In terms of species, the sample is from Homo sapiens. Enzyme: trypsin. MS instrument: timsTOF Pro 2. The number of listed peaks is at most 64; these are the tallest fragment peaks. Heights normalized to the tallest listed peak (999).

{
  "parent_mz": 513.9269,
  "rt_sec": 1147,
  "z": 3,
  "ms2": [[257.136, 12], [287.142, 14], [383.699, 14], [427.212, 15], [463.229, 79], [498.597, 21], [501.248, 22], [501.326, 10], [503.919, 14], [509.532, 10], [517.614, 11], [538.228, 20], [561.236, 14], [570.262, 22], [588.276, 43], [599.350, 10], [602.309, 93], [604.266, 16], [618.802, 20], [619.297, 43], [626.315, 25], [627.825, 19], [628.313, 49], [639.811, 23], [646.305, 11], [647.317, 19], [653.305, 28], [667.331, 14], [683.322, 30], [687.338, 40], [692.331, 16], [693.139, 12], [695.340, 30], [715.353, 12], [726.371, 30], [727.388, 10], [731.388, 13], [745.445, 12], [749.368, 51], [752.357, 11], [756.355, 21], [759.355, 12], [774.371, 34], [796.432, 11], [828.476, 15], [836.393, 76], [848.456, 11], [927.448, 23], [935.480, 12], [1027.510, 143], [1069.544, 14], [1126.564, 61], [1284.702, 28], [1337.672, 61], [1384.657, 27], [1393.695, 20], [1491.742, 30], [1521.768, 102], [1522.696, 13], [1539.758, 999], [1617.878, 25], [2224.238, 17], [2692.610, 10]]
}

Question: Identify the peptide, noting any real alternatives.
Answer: [+42.0106]-SRQSSVSFRSGGSR
Probability correct: 99%

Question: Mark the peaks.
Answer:
y7^2+	383.699
y8^2+	427.212
y5	463.229
b4	501.248
b5-18	570.262
b5	588.276
y6-17	602.309
y12-18^2+	618.802
y12-17^2+	619.297
y12^2+	627.825
b12^2+	639.811
b13^2+	683.322
b6	687.338
y7-17	749.368
b7-18	756.355
b7	774.371
y8-17	836.393
y9-17	935.480
y11	1126.564
y13-17	1393.695
precursor	1539.758